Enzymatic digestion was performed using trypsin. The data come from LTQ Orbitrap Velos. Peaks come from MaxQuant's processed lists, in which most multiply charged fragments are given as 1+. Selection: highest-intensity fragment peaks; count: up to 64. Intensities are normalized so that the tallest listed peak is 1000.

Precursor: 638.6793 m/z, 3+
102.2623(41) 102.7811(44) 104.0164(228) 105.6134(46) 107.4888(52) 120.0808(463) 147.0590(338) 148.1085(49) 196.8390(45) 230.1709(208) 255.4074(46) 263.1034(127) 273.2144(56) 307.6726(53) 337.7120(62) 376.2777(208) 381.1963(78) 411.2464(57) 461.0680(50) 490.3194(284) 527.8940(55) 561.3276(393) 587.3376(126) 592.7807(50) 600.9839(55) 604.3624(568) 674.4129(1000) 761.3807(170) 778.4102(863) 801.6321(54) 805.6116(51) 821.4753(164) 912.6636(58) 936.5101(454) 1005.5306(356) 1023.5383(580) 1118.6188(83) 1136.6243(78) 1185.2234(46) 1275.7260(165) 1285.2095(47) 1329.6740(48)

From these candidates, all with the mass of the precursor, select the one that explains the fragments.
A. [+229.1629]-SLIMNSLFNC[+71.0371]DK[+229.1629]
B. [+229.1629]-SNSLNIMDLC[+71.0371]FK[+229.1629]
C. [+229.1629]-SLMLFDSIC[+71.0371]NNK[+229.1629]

Answer: C
Matched b and y ion counts: 2 for A, 1 for B and 10 for C.

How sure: almost certain
Peaks accounted for: {"b4": 674.4129, "y4": 778.4102, "b7": 1023.5383, "y3": 604.3624, "F immonium": 120.0808, "b6": 936.5101, "b3": 561.3276, "b7-H2O": 1005.5306, "y2": 490.3194, "y1": 376.2777, "intact tag": 230.1709, "y4-NH3": 761.3807, "b5": 821.4753, "internal FD": 263.1034, "y3-NH3": 587.3376, "b8-H2O": 1118.6188, "y4-NH3^2+": 381.1963, "b8": 1136.6243}